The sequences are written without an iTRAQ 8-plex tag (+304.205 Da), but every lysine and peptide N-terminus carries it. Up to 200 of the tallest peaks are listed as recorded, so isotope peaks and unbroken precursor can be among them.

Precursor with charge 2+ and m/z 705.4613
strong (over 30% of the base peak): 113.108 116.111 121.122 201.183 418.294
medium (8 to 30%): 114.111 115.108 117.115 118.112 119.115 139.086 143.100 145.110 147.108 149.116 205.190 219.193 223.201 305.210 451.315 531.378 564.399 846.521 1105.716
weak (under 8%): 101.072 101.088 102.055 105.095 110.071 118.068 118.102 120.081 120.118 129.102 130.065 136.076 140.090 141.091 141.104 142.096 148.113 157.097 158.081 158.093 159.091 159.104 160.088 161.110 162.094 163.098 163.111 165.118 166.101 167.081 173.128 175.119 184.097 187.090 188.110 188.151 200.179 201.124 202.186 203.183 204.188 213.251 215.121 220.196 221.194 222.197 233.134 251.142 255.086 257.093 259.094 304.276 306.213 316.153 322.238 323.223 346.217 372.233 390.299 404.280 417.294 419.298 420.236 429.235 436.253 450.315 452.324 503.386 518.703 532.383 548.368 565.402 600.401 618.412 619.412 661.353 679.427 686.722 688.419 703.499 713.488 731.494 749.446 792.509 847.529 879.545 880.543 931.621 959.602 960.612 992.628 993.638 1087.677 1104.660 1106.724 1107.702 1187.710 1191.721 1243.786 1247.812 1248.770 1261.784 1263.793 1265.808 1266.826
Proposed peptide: LISLDIK
Estimated confidence: 95%
Alternatives: none
Chemical formula: C51[13C]14H116N14[15N]2O17; Calculated monoisotopic mass: 1408.9115 Da; Error: -2.4 ppm; Intensity explained: 62%; Bond coverage: 6 of 6; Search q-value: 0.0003; Measured neutral mass: 1408.908 Da; Order not fixed by the main ion series: none
Interpreted peaks: 113.108 = tag reporter, 114.111 = tag reporter, 115.108 = tag reporter, 116.111 = tag reporter, 117.115 = tag reporter, 118.102 = tag reporter, 118.112 = tag reporter, 119.115 = tag reporter, 120.118 = tag reporter, 121.122 = tag reporter, 305.210 = tag ion, 306.213 = tag ion+i, 390.299 = a1, 418.294 = b1, 419.298 = b1+i, 429.235 = int(ISLD), 451.315 = y1, 503.386 = a2, 531.378 = b2, 532.383 = b2+i, 564.399 = y2, 565.402 = y2+i, 600.401 = b3-H2O, 618.412 = b3, 619.412 = b3+i, 679.427 = y3, 703.499 = a4, 713.488 = b4-H2O, 731.494 = b4, 792.509 = y4, 846.521 = b5, 847.529 = b5+i, 879.545 = y5, 880.543 = y5+i, 959.602 = b6, 960.612 = b6+i, 992.628 = y6, 993.638 = y6+i

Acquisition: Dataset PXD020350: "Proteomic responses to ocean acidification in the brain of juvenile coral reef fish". Organism of origin: Acanthochromis polyacanthus. Proteins were proteolysed with trypsin. Data acquired on Q Exactive HF.